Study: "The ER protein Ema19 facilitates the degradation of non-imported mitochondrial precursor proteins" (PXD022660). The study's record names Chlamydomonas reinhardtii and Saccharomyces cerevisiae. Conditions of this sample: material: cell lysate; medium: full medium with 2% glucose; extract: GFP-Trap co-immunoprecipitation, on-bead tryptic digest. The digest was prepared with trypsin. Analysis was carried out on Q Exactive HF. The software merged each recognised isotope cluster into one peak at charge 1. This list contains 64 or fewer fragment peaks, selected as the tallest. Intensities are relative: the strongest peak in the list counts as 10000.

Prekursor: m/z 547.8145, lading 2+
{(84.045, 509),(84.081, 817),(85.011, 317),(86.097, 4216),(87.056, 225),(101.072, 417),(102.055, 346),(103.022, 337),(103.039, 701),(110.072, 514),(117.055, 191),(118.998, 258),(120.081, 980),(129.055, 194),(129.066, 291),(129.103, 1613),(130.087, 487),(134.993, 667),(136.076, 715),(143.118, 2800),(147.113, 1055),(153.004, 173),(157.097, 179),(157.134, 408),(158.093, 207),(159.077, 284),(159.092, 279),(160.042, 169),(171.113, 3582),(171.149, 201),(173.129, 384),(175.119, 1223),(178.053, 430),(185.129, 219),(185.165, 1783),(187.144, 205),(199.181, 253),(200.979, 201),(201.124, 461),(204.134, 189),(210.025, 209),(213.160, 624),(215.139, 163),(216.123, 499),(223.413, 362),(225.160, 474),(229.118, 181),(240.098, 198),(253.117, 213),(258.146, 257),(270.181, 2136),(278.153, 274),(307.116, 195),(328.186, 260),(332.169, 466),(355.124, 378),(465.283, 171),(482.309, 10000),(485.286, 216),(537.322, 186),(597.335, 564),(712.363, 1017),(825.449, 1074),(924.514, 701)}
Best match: AVVIDDPPLR, probability 99%
Elemental formula: C49H83N13O15 | Precursor mass error: +1.2 ppm | Intensity explained: 63% | Bond coverage: 6 of 9 | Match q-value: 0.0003 | Species: Saccharomyces cerevisiae | Neutral mass: 1093.614 Da
Assignments:
86.10  imm(L/I)
143.12  a2
158.09  y1-NH3
171.11  b2
175.12  y1
185.17  internal-VI-CO
201.12  internal-ID-CO
213.16  internal-VI
229.12  internal-ID
270.18  b3
328.19  internal-VID
465.28  y4-NH3
482.31  y4
597.34  y5
712.36  y6
825.45  y7
924.51  y8